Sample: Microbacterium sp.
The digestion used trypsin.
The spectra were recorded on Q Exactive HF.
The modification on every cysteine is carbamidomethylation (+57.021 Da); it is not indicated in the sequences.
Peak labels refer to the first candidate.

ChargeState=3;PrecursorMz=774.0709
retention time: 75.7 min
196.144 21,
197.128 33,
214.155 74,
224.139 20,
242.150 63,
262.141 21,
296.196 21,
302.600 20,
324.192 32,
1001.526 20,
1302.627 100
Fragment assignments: 262.141 (y2 +DK), 1302.627 (y12), 242.150 (b2 +QL), 224.139 (b2-H2O), 324.192 (b3-NH3), 1001.526 (b10-NH3), 214.155 (a2)
Best match: QLVADGVVVHPGPDALQYAQDK - uncertain
Precursor neutral mass: 2319.191 Da